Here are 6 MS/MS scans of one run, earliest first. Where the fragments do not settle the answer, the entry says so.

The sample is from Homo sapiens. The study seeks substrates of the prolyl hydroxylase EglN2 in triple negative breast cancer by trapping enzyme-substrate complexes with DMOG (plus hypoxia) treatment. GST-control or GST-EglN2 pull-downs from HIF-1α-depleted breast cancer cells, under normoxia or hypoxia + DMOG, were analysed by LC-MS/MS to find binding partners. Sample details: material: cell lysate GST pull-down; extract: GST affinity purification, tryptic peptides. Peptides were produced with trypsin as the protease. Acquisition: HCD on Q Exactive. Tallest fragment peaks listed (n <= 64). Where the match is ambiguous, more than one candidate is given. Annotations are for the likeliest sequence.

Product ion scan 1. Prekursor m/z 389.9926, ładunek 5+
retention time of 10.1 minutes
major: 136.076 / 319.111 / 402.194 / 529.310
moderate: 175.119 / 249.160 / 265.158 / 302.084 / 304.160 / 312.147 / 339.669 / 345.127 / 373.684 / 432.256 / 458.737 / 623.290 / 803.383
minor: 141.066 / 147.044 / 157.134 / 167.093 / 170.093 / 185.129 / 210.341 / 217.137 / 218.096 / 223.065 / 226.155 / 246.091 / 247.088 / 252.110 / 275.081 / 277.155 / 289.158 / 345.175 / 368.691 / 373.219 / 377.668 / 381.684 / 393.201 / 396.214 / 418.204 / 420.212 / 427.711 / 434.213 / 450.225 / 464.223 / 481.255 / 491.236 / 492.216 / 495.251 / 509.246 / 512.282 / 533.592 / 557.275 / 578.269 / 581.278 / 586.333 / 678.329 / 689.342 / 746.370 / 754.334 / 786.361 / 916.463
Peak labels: 136.076: immonium Y, 529.310: y4, 402.194: y7 2+, 803.383: y7, 249.160: a2, 458.737: y8 2+, 175.119: y1, 265.158: y4 2+, 373.684: y6 2+, 304.160: y2, 432.256: y3, 275.081: internal GGC[Carbamidomethyl], 226.155: internal PK, 345.175: y5 2+, 746.370: y6, 557.275: y14 3+, 916.463: y8, 512.282: y4-NH3, 277.155: b2, 689.342: y5, 450.225: b7 2+, 495.251: y12 3+, 581.278: y10 2+, 218.096: internal NM-CO, 533.592: y13 3+, 157.134: internal IA-CO, 509.246: internal ADKH[Carbamidomethyl], 678.329: y11 2+, 246.091: internal NM, 393.201: b6 2+, 786.361: y7-NH3, 185.129: internal IA
Peptide: YIADKH[Carbamidomethyl]NMLGGC[Carbamidomethyl]PKER
ID confidence: 0.35
Competing matches: YIADK[Carbamidomethyl]HNMLGGC[Carbamidomethyl]PKER (confidence 0.20); YIAD[Carbamidomethyl]KHNMLGGC[Carbamidomethyl]PKER (confidence 0.10); [Carbamidomethyl]-YIADKHNMLGGC[Carbamidomethyl]PKER (confidence 0.10)
Same sequence; the site is what is uncertain.

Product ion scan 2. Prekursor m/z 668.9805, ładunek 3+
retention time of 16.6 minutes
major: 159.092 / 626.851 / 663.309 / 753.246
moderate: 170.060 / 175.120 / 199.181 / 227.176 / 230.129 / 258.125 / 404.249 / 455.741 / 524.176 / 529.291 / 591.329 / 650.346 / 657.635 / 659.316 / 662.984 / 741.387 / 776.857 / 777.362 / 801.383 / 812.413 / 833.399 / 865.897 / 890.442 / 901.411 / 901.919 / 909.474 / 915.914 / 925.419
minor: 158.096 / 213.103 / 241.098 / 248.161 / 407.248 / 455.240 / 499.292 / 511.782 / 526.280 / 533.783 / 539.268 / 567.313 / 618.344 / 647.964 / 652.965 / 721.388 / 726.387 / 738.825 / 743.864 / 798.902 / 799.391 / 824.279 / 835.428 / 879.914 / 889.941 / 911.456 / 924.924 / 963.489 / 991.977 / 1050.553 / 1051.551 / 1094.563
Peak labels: 626.851: y11 2+, 159.092: immonium W, 663.309: parent-NH3 3+, 753.246: b7, 901.919: y17-NH3 2+ isotope, 175.120: y1, 741.387: y14 2+, 529.291: y4, 901.411: y17-NH3 2+, 524.176: b4, 591.329: y10 2+, 662.984: parent-H2O 3+, 230.129: a2, 865.897: y16-NH3 2+, 915.914: b17 2+, 258.125: b2, 798.902: y15 2+, 499.292: y8 2+, 618.344: y11-NH3 2+, 738.825: b14 2+, 824.279: b8, 407.248: y6 2+
Peptide: WAEDGGDAPSPSKRPWAR and a sodium ion in place of a proton (+21.982 Da), position not fixed by the fragments
ID confidence: 0.90
Competing matches: -

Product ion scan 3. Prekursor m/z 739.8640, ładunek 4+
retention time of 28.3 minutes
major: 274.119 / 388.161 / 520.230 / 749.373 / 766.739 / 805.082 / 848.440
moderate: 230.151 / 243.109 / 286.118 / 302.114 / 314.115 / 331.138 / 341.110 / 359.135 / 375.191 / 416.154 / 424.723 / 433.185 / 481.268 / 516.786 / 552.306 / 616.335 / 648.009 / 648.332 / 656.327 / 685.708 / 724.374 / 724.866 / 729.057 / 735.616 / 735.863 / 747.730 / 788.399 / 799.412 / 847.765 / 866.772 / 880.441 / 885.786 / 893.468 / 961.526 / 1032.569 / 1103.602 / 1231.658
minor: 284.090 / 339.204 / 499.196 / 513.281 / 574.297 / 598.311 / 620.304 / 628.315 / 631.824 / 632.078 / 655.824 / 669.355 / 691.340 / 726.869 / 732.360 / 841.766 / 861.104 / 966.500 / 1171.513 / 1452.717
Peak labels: 749.373: y6, 848.440: y7, 274.119: a3, 805.082: y23 3+, 520.230: y4, 766.739: y22 3+, 388.161: a5, 961.526: y8, 648.332: y5, 1032.569: y9, 302.114: b3, 359.135: b4, 685.708: y19 3+, 416.154: b5, 724.374: y14 2+, 747.730: y21 3+, 1103.602: y10, 866.772: y25 3+, 893.468: y17 2+, 424.723: y7 2+, 331.138: a4, 616.335: y12 2+, 648.009: y18 3+, 885.786: y26 3+, 481.268: y8 2+, 516.786: y9 2+, 552.306: y10 2+, 1231.658: y12, 847.765: y24 3+, 788.399: y15 2+, 735.616: parent-NH3 4+, 375.191: y6 2+, 735.863: parent-NH3 4+ isotope, 243.109: internal GGQ, 230.151: internal TK, 339.204: internal PLQ, 1171.513: b12
Peptide: D[Dehydrated]GFGGQDGGELRPLQSEGAAALVTKGC[Carbamidomethyl]QR
ID confidence: 0.80
Competing matches: -

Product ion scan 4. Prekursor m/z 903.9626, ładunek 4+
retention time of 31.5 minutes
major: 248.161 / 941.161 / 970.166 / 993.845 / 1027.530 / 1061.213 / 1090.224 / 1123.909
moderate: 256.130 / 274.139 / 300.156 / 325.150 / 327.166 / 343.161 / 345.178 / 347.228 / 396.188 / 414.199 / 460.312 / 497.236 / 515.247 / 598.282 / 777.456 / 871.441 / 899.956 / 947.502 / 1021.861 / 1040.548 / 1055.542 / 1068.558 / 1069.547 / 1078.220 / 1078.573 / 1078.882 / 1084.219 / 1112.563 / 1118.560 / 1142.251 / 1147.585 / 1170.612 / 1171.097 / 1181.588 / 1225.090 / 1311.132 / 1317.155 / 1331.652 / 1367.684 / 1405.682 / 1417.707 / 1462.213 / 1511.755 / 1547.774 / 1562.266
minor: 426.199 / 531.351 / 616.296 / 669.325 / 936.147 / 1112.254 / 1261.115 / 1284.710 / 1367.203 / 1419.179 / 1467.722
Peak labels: 1090.224: y33 3+, 248.161: y2, 1123.909: y34 3+, 1147.585: y35 3+, 1068.558: y22-H2O 2+, 777.456: y15 2+, 345.178: b4, 347.228: y3, 1171.097: y24-NH3 2+, 1170.612: y24-H2O 2+, 414.199: b5, 256.130: internal ASP, 327.166: b4-H2O, 396.188: b5-H2O, 947.502: y19-H2O 2+, 497.236: b6-H2O, 515.247: b6, 300.156: internal GEL, 343.161: internal TATS[Dehydrated], 598.282: b7-H2O, 460.312: y4, 274.139: internal TAT, 1040.548: y21-NH3 2+, 1284.710: y13, 669.325: b8-H2O, 531.351: y5, 616.296: b7
Peptide: ATATS[Dehydrated]TTASPLRDGFGGQDGGELRPLQSEGAAALVTK
ID confidence: 0.20
Competing matches: ATATSTTASPLRDGFGGQD[Dehydrated]GGELRPLQSEGAAALVTK (confidence 0.05)
Same sequence; the site is what is uncertain.

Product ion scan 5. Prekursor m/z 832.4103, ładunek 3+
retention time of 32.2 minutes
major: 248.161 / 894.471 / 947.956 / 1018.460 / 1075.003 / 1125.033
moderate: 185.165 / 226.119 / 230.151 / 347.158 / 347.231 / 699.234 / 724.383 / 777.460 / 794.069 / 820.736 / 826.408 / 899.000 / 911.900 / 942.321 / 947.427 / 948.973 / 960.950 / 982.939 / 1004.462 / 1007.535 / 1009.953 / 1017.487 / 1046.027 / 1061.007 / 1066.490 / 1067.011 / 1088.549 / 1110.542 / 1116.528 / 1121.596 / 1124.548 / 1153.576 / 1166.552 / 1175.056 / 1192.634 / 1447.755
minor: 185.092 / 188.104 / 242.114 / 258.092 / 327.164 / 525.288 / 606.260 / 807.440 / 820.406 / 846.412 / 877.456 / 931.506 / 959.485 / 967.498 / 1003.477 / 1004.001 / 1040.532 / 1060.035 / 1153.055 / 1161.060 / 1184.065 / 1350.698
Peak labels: 1018.460: b21 2+, 248.161: y2, 1075.003: b22 2+, 1124.548: b23 2+, 794.069: y24 3+, 982.939: b20 2+, 826.408: parent-H2O 3+, 947.427: b19 2+, 347.231: y3, 230.151: y2-H2O, 699.234: b7, 777.460: y15 2+, 1088.549: y22 2+, 911.900: b18 2+, 899.000: y18 2+, 1009.953: b21-NH3 2+, 1175.056: b24 2+, 1166.552: b24-NH3 2+, 942.321: b10, 1066.490: b22-NH3 2+, 1153.576: y23-NH3 2+, 1060.035: y21 2+, 967.498: y19 2+, 606.260: b12 2+
Peptide: DGFGGQDGGELRPLQSEGAAALVTK with a sodium ion in place of a proton (+21.982 Da) (unlocalised)
ID confidence: 0.90
Competing matches: -

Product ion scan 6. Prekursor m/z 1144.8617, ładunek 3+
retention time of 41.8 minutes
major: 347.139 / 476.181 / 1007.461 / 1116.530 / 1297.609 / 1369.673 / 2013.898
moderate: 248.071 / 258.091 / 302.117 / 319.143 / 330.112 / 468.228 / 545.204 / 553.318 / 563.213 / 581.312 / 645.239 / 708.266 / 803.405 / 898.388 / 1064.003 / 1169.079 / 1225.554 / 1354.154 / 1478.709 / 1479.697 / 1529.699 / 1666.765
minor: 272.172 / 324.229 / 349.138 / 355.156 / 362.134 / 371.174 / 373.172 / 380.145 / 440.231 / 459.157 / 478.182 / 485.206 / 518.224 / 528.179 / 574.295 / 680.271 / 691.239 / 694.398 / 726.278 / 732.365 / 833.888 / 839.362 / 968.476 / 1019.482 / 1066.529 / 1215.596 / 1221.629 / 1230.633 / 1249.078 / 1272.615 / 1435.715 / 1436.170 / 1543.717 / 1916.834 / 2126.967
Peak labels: 1297.609: y25 2+, 1116.530: y12, 347.139: b3, 1369.673: y15, 476.181: b4, 2013.898: y20, 1007.461: y20 2+, 545.204: b5-H2O, 1169.079: y23 2+, 319.143: a3, 581.312: internal PC[Carbamidomethyl]PLL, 708.266: b6-H2O, 258.091: internal PC[Carbamidomethyl], 468.228: internal LPC[Carbamidomethyl]P, 248.071: b2, 1354.154: y26 2+, 1529.699: y16, 1666.765: y17, 563.213: b5, 1064.003: y21 2+, 803.405: y9, 732.365: y8, 324.229: internal PLL, 574.295: y6, 272.172: y2, 371.174: internal LPC[Carbamidomethyl], 1249.078: y24 2+, 1543.717: y29 2+, 1272.615: y14, 726.278: b6, 362.134: internal ESY-H2O, 373.172: internal GVES, 839.362: b7, 833.888: y17 2+, 380.145: internal ESY, 1019.482: y11, 1215.596: y13
Peptide: [Carbamyl]-M[Oxidation]GVESYLPC[Carbamidomethyl]PLLPSYHC[Carbamidomethyl]PGVPSEASAGSGTPR
ID confidence: 0.90
Competing matches: -